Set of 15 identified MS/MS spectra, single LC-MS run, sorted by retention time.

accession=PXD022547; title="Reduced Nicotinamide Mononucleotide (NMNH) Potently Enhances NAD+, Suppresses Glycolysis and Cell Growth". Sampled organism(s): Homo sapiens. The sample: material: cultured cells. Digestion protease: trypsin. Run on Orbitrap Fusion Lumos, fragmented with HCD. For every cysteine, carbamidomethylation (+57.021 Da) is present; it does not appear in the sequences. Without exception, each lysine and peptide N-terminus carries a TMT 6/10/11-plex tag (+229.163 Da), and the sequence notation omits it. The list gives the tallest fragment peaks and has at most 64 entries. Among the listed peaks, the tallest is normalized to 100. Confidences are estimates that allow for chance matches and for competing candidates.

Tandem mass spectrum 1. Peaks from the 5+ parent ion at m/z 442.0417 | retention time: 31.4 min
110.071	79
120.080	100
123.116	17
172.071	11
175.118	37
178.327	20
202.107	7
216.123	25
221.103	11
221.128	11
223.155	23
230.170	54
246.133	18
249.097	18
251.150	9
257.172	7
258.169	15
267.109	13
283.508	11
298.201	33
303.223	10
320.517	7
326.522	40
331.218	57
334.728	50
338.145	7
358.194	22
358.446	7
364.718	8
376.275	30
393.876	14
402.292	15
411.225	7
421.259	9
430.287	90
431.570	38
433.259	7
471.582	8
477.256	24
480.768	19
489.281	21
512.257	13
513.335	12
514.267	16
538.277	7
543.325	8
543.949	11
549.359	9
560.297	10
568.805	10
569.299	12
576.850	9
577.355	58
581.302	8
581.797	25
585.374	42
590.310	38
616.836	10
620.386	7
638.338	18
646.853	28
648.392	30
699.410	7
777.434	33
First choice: TVFAEHISDECKRR
ID confidence: very strong, 98%
Formula: C89[13C]8H158N26[15N]2O28S
Precursor mass error: -0.4 ppm
Share of listed intensity explained: 66%
Order not fixed by the main ion series: S8-D9, C11-R13
Peak labels: {"120.080": "Imm-F", "430.287": "b2", "110.071": "Imm-H", "577.355": "b3", "331.218": "b1", "230.170": "tag ion", "326.522": "y5^3", "590.310": "y7^2", "431.570": "y8^3", "175.118": "y1", "777.434": "b5", "648.392": "b4", "646.853": "y8^2", "581.797": "y7-17^2", "477.256": "y9^3", "223.155": "int(HI-28)", "489.281": "y5^2", "480.768": "y5-17^2", "638.338": "y8-17^2", "249.097": "int(EH-18)", "402.292": "a2", "393.876": "y7^3", "267.109": "int(EH)", "543.949": "y11^3", "283.508": "y4^3", "303.223": "a1", "251.150": "int(HI)", "549.359": "a3", "581.302": "y7-18^2", "338.145": "int(AEH)", "538.277": "y6-17^2"}

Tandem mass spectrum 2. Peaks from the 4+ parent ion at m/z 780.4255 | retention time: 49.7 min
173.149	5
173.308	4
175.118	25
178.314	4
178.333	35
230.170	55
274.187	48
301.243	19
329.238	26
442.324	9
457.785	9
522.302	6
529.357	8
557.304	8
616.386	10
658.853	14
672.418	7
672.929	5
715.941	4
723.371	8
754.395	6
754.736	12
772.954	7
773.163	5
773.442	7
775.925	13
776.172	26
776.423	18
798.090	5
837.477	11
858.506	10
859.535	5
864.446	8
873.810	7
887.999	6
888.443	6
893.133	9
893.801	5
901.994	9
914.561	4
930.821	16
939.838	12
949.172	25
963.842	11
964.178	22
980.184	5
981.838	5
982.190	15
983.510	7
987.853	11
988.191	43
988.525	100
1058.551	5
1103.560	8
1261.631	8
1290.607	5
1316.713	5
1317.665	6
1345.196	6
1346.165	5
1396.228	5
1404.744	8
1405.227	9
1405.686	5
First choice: VLSSIEQKSNEEGSEEKGPEVR
ID confidence: very strong, 99%
Formula: C124[13C]12H227N32[15N]3O47
Precursor mass error: -1.1 ppm
Share of listed intensity explained: 55%
Order not fixed by the main ion series: I5-E6, Q7-K8, G13-E15, P19-E20
Peak labels: {"230.170": "tag ion", "274.187": "y2", "329.238": "b1", "776.172": "p-17^4", "949.172": "b20^3", "175.118": "y1", "301.243": "a1", "776.423": "p-17^4 13C", "930.821": "y21^3", "982.190": "b21^3", "658.853": "y10^2", "775.925": "p-18^4", "754.736": "y16^3 13C", "837.477": "b11^2", "858.506": "b6", "616.386": "b4", "901.994": "b12^2", "442.324": "b2", "457.785": "y6^2", "893.133": "y20^3", "557.304": "y5", "529.357": "b3", "723.371": "y11^2", "772.954": "b10^2", "672.418": "b8^2", "873.810": "b18^3", "888.443": "y14^2", "522.302": "y7^2", "754.395": "y16^3", "1058.551": "y15-17^2", "1316.713": "y10", "715.941": "b9^2", "914.561": "y6"}

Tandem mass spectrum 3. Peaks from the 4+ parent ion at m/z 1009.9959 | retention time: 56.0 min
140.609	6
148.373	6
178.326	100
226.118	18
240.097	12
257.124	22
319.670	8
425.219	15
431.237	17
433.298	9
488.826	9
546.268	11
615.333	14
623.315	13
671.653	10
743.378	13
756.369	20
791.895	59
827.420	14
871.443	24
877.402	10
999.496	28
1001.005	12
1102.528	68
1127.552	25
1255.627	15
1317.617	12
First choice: QEQQQQQQQQAAAVAAAATPQAQSSQPQSMLDQQR
ID confidence: strong, 90%
Formula: C161[13C]4H271N54[15N]O61S
Precursor mass error: -1.9 ppm
Share of listed intensity explained: 40%
Order not fixed by the main ion series: Q1-Q3, Q9-S24, S25-Q26, P27-L31, Q33-R35
Peak labels: {"1102.528": "y9", "999.496": "b6", "1127.552": "b7", "871.443": "b5", "431.237": "y3", "1255.627": "b8", "615.333": "b3", "743.378": "b4", "1317.617": "y11", "546.268": "y4"}

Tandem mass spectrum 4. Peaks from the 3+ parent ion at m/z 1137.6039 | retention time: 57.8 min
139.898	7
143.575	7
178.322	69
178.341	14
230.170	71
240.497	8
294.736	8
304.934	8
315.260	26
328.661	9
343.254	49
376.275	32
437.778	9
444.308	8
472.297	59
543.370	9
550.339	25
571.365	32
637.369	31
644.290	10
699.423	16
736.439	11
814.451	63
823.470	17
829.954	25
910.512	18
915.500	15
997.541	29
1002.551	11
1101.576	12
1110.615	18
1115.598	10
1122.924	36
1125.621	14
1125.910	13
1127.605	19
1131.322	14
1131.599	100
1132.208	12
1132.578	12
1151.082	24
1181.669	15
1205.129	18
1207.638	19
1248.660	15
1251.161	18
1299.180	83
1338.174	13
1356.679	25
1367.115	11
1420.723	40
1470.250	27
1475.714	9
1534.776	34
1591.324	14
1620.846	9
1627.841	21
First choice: IEVQDTSGGTTALRPSASTQALSSSVSSSK
ID confidence: very strong, 99%
Formula: C136[13C]8H246N38[15N]2O54
Precursor mass error: -1.3 ppm
Share of listed intensity explained: 74%
Order not fixed by the main ion series: G8-R14, P15-Q20
Peak labels: {"1131.599": "p-18^3", "1299.180": "y25^2", "230.170": "tag ion", "814.451": "b5", "472.297": "b2", "343.254": "b1", "1420.723": "y27^2", "1534.776": "y29^2", "571.365": "b3", "376.275": "y1", "637.369": "y4", "997.541": "y8", "1470.250": "y28^2", "315.260": "a1", "550.339": "y3", "829.954": "b14^2", "1356.679": "y26^2", "1151.082": "b21^2", "1207.638": "b22^2", "1205.129": "y23^2", "910.512": "y7", "1110.615": "y9", "1251.161": "b23^2", "823.470": "y6", "699.423": "b4", "1248.660": "y24^2", "915.500": "b6", "1181.669": "y10", "1338.174": "b25^2", "1002.551": "y18-18^2", "736.439": "y5", "543.370": "a3", "444.308": "a2"}

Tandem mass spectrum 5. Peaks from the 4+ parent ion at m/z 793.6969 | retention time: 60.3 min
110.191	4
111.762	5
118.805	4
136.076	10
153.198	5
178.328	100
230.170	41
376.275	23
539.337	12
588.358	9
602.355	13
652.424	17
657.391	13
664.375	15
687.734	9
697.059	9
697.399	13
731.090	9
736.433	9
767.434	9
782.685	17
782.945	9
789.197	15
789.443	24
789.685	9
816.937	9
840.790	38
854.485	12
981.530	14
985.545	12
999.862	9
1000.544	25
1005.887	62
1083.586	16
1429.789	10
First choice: TSEKLGEWNEKVTQSDLYK
ID confidence: strong, 90%
Formula: C131[13C]16H235N29[15N]4O43
Precursor mass error: -1.6 ppm
Share of listed intensity explained: 41%
Order not fixed by the main ion series: T1-E7, W8-E10, K11-V12, T13-Q14, S15-D16
Peak labels: {"230.170": "tag ion", "840.790": "b16^3", "789.443": "p-17^4", "376.275": "y1", "652.424": "y3", "1083.586": "y7", "789.197": "p-18^4", "602.355": "b7^2", "697.399": "b12^3 13C", "854.485": "y5", "539.337": "y2", "136.076": "Imm-Y", "816.937": "b10^2", "697.059": "b12^3"}

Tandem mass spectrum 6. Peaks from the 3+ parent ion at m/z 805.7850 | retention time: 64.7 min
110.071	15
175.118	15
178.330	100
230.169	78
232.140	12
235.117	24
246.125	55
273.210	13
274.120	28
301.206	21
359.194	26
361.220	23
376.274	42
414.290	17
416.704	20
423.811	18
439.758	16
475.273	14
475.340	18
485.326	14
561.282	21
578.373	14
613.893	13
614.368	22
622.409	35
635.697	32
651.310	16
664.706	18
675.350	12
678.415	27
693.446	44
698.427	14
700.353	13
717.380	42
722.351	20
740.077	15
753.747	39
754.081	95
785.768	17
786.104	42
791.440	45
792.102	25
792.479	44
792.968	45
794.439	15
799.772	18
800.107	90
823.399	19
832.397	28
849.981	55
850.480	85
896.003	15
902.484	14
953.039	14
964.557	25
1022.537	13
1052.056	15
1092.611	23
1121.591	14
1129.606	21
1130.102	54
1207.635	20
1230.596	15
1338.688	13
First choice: ALAEIAKAELDDTPMRGR
ID confidence: very strong, 99%
Formula: C98[13C]8H181N27[15N]2O32S
Precursor mass error: -1.1 ppm
Share of listed intensity explained: 37%
Order not fixed by the main ion series: I5-K7, L10-D11, T13-R16
Peak labels: {"800.107": "p-17^3", "850.480": "b12^2 13C", "230.169": "tag ion", "849.981": "b12^2", "792.479": "b11^2", "717.380": "y6", "832.397": "y7", "678.415": "b9^2", "359.194": "y6^2", "1092.611": "b16^2", "614.368": "b4", "301.206": "b1", "416.704": "y7^2", "799.772": "p-18^3", "414.290": "b2", "175.118": "y1", "485.326": "b3", "578.373": "b7^2", "273.210": "a1", "700.353": "y6-17", "613.893": "b8^2", "232.140": "y2"}

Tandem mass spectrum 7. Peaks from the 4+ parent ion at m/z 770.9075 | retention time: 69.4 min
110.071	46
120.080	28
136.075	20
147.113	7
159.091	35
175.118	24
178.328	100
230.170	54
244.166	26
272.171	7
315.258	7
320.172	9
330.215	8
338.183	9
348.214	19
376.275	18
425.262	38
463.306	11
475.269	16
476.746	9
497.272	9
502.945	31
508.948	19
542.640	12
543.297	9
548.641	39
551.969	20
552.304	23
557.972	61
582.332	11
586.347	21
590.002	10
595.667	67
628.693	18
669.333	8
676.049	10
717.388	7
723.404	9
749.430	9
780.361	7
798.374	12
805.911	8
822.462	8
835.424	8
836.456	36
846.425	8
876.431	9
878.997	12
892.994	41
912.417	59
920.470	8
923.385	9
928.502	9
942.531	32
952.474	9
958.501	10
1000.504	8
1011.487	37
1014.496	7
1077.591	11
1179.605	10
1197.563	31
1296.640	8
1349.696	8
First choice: GIWHNDNKTFLVWVNEEDHLR
ID confidence: very strong, 99%
Formula: C135[13C]8H212N36[15N]2O38
Precursor mass error: -0.8 ppm
Share of listed intensity explained: 54%
Order not fixed by the main ion series: G1-H4, N5-D6, N7-K8, E17-D18, H19-L20
Peak labels: {"595.667": "b11^3", "557.972": "b10^3", "912.417": "y7", "230.170": "tag ion", "110.071": "Imm-H", "892.994": "b11^2", "425.262": "y3", "1011.487": "y8", "836.456": "b10^2", "159.091": "Imm-W", "942.531": "b12^2", "1197.563": "y9", "120.080": "Imm-F", "175.118": "y1", "508.948": "b9^3", "628.693": "b12^3", "475.269": "b8^3", "798.374": "y6", "1179.605": "y17^2", "476.746": "b6^2", "669.333": "y5", "1296.640": "y10", "780.361": "y6-18"}

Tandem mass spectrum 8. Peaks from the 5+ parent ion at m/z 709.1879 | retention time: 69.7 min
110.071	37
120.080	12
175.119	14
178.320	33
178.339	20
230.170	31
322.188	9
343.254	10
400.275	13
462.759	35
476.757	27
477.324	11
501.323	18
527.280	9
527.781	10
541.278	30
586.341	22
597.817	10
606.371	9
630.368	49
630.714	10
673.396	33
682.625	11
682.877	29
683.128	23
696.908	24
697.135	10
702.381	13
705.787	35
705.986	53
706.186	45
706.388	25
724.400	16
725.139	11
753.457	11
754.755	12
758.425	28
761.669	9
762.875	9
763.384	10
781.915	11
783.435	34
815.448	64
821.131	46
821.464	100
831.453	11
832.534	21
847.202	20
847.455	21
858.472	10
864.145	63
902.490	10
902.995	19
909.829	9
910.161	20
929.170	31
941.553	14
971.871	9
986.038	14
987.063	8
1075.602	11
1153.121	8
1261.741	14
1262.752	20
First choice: AVTEQGHELSNEERNLLSVAYKNVVGAR
ID confidence: strong, 90%
Formula: C147[13C]8H255N43[15N]2O49
Precursor mass error: -0.7 ppm
Share of listed intensity explained: 59%
Order not fixed by the main ion series: A1-V2, S10-E12, E13-L16, S18-A27
Peak labels: {"821.464": "y20^3 13C", "815.448": "b6", "864.145": "y21^3", "705.986": "p-17^5 13C", "630.368": "b4", "821.131": "y20^3", "706.186": "p-17^5 13C2", "110.071": "Imm-H", "705.787": "p-17^5", "783.435": "y19^3", "673.396": "y16^3", "230.170": "tag ion", "541.278": "b8^2", "758.425": "b5", "476.757": "b7^2", "706.388": "p-17^5 13C3", "696.908": "y11^2", "910.161": "y22^3 13C", "501.323": "b3", "175.119": "y1", "400.275": "b2", "753.457": "y12^2", "597.817": "b9^2", "909.829": "y22^3", "762.875": "b12^2"}
Probable co-eluting peptide: LQDLLETK, charge 2, m/z 709.44; its peaks: y2 477.324, b3 586.341, y3 606.371, y5 832.534, b6 941.553

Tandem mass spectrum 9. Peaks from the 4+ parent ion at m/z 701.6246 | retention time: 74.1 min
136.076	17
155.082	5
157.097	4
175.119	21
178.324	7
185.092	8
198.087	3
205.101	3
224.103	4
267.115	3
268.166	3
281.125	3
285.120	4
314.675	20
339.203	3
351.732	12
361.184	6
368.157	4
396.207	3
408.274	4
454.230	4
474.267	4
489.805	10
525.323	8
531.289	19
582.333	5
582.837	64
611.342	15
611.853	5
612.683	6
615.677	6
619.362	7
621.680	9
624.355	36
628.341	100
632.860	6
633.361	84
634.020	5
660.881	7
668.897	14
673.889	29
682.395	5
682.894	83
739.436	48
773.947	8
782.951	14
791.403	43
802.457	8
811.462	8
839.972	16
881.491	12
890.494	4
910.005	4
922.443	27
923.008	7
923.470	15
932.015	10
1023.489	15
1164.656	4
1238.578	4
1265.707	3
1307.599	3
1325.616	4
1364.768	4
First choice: KDLYANTVLSGGSTM(+15.99)YPGIADR
ID confidence: very strong, 99%
Formula: C117[13C]8H201N29[15N]2O39S
Precursor mass error: +2.3 ppm
Share of listed intensity explained: 39%
Order not fixed by the main ion series: K1-D2, N6-M15, A20-D21
Peak labels: {"628.341": "y6", "791.403": "y7", "624.355": "b7-17^2", "673.889": "b8-17^2", "175.119": "y1", "314.675": "y6^2", "531.289": "y5", "136.076": "Imm-Y", "351.732": "b2^2", "489.805": "b4^2", "802.457": "b11-17^2", "773.947": "b10-17^2", "525.323": "b5^2", "361.184": "y3", "408.274": "b3^2", "474.267": "y4", "454.230": "int(PGIAD)", "396.207": "y7^2", "268.166": "int(PGI)", "339.203": "int(PGIA)"}

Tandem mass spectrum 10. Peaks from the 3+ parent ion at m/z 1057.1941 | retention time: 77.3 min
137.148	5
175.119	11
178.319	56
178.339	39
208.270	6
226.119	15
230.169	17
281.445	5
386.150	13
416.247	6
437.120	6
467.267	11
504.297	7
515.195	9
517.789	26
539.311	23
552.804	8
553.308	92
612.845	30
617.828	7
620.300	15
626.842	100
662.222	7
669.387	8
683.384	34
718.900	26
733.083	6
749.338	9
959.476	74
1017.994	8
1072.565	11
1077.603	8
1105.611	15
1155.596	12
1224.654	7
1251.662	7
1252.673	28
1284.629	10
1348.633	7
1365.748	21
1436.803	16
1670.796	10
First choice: KCGETAFIAPQCEM(+15.99)IPIEWVCR
ID confidence: very strong, 99%
Formula: C133[13C]8H223N33[15N]2O39S4
Precursor mass error: -0.9 ppm
Share of listed intensity explained: 68%
Order not fixed by the main ion series: K1-E4, P10-C12, E13-M14, P16-I17, W19-C21
Peak labels: {"626.842": "b7^2", "553.308": "b6^2", "959.476": "y7", "683.384": "b8^2", "1252.673": "b7", "718.900": "b9^2", "517.789": "b5^2", "1365.748": "b8", "230.169": "tag ion", "1436.803": "b9", "620.300": "y4", "1105.611": "b6", "226.119": "int(PQ)", "386.150": "int(PQC)", "1155.596": "y9-64", "175.119": "y1", "467.267": "b4^2", "1072.565": "y8", "749.338": "y5", "515.195": "int(PQCE)", "1348.633": "y10", "617.828": "b7-18^2"}

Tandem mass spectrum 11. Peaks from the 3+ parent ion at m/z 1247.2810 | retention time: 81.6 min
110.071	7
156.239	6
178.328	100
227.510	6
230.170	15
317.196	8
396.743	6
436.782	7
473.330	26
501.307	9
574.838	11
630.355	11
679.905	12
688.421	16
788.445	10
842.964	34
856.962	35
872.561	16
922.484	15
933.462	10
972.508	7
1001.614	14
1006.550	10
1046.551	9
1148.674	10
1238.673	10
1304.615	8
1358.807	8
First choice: AKVDEFPLCGHMVSDEYEQLSSEALEAAR
ID confidence: strong, 90%
Formula: C156[13C]8H257N39[15N]2O54S2
Precursor mass error: -1.7 ppm
Share of listed intensity explained: 47%
Order not fixed by the main ion series: A1-D4, P7-L8, C9-G10, V13-Q19, S21-E23, A24-E26, A27-R29
Peak labels: {"856.962": "b11^2", "872.561": "b4", "230.170": "tag ion", "922.484": "b12^2", "1001.614": "b5", "679.905": "b8^2", "574.838": "b6^2", "630.355": "y6", "788.445": "b10^2", "1148.674": "b6", "933.462": "y9", "1046.551": "y10", "501.307": "b5^2", "1358.807": "b8", "317.196": "y3", "436.782": "b4^2", "110.071": "Imm-H"}

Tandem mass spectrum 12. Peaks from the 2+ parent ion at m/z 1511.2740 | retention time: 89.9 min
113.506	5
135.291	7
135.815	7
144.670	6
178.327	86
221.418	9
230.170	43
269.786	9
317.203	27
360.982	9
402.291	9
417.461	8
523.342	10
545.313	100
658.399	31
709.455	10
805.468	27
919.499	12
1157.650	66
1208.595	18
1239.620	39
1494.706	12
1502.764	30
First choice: SLDLFNCEVTNLNDYRESVFK
ID confidence: strong, 90%
Formula: C128[13C]8H211N31[15N]2O42S
Precursor mass error: +0.5 ppm
Share of listed intensity explained: 66%
Order not fixed by the main ion series: L2-D3, C7-E8, V9-D14, Y15-E17, S18-V19, F20-K21
Peak labels: {"545.313": "b3", "1157.650": "y7", "230.170": "tag ion", "658.399": "b4", "1502.764": "p-17^2", "317.203": "b1", "805.468": "b5", "1208.595": "b8", "919.499": "b6", "523.342": "y2", "709.455": "y4", "402.291": "a2"}

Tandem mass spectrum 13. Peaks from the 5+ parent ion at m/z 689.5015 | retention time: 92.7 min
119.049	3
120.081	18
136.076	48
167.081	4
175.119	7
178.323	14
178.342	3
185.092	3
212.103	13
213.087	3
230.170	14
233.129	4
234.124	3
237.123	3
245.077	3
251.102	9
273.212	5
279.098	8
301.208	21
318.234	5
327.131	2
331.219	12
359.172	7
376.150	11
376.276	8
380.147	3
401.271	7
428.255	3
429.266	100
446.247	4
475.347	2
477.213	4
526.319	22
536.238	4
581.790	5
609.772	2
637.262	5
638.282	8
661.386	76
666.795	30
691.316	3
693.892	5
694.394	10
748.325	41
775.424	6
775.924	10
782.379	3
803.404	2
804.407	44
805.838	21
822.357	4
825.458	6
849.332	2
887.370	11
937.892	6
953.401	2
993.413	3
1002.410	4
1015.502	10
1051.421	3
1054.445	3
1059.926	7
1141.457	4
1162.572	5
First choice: AQPYDPNFYDETYDYGGFTMMFDDRR
ID confidence: very strong, 99%
Formula: C152[13C]4H212N35[15N]O49S2
Precursor mass error: -1.1 ppm
Share of listed intensity explained: 75%
Order not fixed by the main ion series: Y4-D5, P6-N7, T19-D23
Peak labels: {"429.266": "b2", "136.076": "Imm-Y", "804.407": "b5", "748.325": "y12^2", "666.795": "y11^2", "526.319": "b3", "805.838": "y13^2", "301.208": "b1", "120.081": "Imm-F", "230.170": "tag ion", "212.103": "int(PN)", "331.219": "y2", "376.150": "int(PYD)", "887.370": "y14^2", "1015.502": "b7", "251.102": "int(YD-28)", "638.282": "y10^2", "279.098": "int(YD)", "401.271": "a2", "175.119": "y1", "359.172": "int(PNF)", "1059.926": "y17^2", "937.892": "y15^2", "637.262": "int(PNFYD)", "273.212": "a1", "1162.572": "b8", "1002.410": "y16^2", "1141.457": "y18^2", "536.238": "y8^2", "822.357": "y6-17", "446.247": "y3", "1054.445": "y8-17", "213.087": "int(DP)", "245.077": "int(DE)", "1051.421": "y17-17^2", "185.092": "int(DP-28)", "691.316": "y5-17", "380.147": "int(TYD)", "993.413": "y16-18^2", "609.772": "y9^2", "327.131": "int(DPN)", "953.401": "y7-17"}

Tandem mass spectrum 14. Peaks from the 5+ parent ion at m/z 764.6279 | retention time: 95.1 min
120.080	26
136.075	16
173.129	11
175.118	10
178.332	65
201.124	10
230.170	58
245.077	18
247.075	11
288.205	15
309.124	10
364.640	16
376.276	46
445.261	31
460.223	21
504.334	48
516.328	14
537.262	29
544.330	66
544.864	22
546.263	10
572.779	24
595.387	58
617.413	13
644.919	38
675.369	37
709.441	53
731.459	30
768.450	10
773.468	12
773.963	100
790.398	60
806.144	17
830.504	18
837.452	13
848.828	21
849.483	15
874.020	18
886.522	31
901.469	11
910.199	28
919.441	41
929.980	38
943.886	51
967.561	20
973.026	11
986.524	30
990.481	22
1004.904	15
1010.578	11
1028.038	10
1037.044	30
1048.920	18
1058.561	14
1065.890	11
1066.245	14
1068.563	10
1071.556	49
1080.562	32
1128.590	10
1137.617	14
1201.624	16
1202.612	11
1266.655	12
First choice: SQVMDEATALQLREGLTSIEEVTKNLQK
ID confidence: very strong, 99%
Formula: C156[13C]12H287N40[15N]3O54S
Precursor mass error: -1.0 ppm
Share of listed intensity explained: 76%
Order not fixed by the main ion series: S1-Q2, R13-E14
Peak labels: {"773.963": "y9^2", "544.330": "b3", "790.398": "b5", "595.387": "y6^2", "230.170": "tag ion", "709.441": "y8^2", "943.886": "y21^3", "1071.556": "b18-18^2", "504.334": "y2", "376.276": "y1", "919.441": "b6", "644.919": "y7^2", "929.980": "b15^2", "675.369": "b4", "1080.562": "b18^2", "445.261": "b2", "886.522": "y19^3", "1037.044": "b17^2", "986.524": "b16^2", "731.459": "y4", "910.199": "y20^3", "544.864": "y5^2", "990.481": "b7", "848.828": "y18^3", "967.561": "y22^3", "245.077": "int(DE)", "1048.920": "y24^3", "830.504": "y10^2", "874.020": "y11^2", "806.144": "y17^3", "1201.624": "b20^2", "516.328": "a3", "617.413": "y3", "1010.578": "y23^3", "901.469": "b14^2", "247.075": "int(MD)", "173.129": "int(SI-28)", "768.450": "y16^3", "1128.590": "b19-17^2", "1028.038": "b17-18^2", "201.124": "int(SI)"}

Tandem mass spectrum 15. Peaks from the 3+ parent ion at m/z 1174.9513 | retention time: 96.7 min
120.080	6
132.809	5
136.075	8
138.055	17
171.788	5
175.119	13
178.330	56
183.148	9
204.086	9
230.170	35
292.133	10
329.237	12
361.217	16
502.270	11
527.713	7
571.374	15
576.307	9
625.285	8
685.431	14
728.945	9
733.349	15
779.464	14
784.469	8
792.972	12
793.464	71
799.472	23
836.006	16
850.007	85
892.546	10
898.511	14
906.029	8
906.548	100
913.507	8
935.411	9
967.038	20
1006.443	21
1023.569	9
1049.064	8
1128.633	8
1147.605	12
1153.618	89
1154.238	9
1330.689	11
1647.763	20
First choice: VLELDNVKSEIIPM(+15.99)FSNLASDEQDSVR
ID confidence: very strong, 99%
Formula: C147[13C]8H254N36[15N]2O52S
Precursor mass error: -0.2 ppm
Share of listed intensity explained: 65%
Order not fixed by the main ion series: L2-E3, L4-D5, V7-K8, P13-L18, S20-D21, E22-D24, S25-V26
Peak labels: {"906.548": "b12^2", "1153.618": "p-64^3", "850.007": "b11^2", "793.464": "b10^2", "230.170": "tag ion", "799.472": "b5", "1006.443": "y9", "1647.763": "y15-64", "361.217": "y3", "733.349": "y6", "571.374": "b3", "685.431": "b8^2", "175.119": "y1", "329.237": "b1", "935.411": "y8", "728.945": "b9^2", "784.469": "b10-18^2", "913.507": "b6", "120.080": "Imm-F"}